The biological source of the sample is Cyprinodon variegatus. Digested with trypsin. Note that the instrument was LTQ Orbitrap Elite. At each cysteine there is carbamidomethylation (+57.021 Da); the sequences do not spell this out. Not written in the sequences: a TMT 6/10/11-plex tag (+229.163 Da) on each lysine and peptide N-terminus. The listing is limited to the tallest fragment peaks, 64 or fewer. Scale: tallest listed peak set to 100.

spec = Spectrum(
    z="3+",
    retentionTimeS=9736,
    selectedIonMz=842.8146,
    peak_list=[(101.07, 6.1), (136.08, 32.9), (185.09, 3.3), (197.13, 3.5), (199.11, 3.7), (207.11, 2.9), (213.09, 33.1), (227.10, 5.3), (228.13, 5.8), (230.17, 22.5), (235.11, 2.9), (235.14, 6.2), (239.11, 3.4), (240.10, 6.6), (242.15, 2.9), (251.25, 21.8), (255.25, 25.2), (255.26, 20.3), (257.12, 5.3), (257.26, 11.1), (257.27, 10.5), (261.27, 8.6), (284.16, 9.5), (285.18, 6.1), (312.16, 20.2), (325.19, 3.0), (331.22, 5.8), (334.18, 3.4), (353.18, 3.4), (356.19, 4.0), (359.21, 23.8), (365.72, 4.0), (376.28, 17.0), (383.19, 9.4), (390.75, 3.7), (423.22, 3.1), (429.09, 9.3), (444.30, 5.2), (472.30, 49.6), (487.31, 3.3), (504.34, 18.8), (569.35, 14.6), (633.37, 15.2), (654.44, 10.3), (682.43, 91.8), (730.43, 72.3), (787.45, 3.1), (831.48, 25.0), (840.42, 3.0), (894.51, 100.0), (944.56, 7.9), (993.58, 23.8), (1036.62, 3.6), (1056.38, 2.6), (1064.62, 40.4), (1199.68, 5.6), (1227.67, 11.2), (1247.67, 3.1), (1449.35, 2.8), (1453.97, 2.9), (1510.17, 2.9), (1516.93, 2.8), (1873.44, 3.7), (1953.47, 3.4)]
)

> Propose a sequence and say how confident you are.
EIPLPDVAYVQQLTPEQK
Chance of being right: 99%
Runners-up: none found

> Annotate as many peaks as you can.
101.07 -> Q immonium, 136.08 -> Y immonium, 185.09 -> internal-PD-CO, 199.11 -> internal-TP, 207.11 -> internal-AY-CO, 213.09 -> internal-PD, 227.10 -> internal-PE, 228.13 -> internal-VQ, 230.17 -> intact tag, 235.11 -> internal-AY, 242.15 -> internal-QL, 257.12 -> internal-QQ, 312.16 -> internal-PDV, 331.22 -> a1, 334.18 -> internal-VAY, 356.19 -> internal-VQQ, 359.21 -> b1, 365.72 -> y4²⁺, 376.28 -> y1, 383.19 -> internal-PDVA, 423.22 -> internal-PLPD, 444.30 -> a2, 472.30 -> b2, 487.31 -> y2-NH3, 504.34 -> y2, 569.35 -> b3, 633.37 -> y3, 654.44 -> a4, 682.43 -> b4, 730.43 -> y4, 831.48 -> y5, 894.51 -> b6, 944.56 -> y6, 993.58 -> b7, 1036.62 -> a8, 1064.62 -> b8, 1227.67 -> b9

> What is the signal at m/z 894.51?
The peak at m/z 894.51 belongs to b6, i.e. the first 6 residues (EIPLPD), charge 1+.